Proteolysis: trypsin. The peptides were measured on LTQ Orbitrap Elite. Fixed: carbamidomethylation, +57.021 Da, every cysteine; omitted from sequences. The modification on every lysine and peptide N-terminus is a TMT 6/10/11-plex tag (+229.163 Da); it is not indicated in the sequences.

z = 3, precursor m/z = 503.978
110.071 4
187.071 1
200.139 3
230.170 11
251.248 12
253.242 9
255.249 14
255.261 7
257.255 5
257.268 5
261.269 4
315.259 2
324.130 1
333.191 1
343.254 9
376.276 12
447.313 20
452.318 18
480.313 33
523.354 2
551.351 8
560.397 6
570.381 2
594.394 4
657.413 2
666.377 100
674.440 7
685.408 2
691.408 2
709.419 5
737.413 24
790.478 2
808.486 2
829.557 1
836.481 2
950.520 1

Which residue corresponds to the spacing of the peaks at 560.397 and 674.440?
The separation is 114.043, consistent with asparagine (N) at residue mass 114.043.

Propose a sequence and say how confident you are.
LHADAVNLAK 99%

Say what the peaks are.
110.071 Imm-H, 187.071 int(AD), 230.170 tag ion, 315.259 a1, 324.130 int(HAD), 343.254 b1, 376.276 y1, 447.313 y2, 452.318 a2, 480.313 b2, 523.354 a3, 551.351 b3, 560.397 y3, 657.413 y4-NH3, 666.377 b4, 674.440 y4, 709.419 a5, 737.413 b5, 808.486 a6, 836.481 b6, 950.520 b7

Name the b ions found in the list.
b1, b2, b3, b4, b5, b6 and b7.

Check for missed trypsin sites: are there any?
None.

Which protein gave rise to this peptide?
Pyruvate carboxylase (A0A3Q2FYH2), residues 292 to 301; the same sequence is also encoded elsewhere (other genes: 1).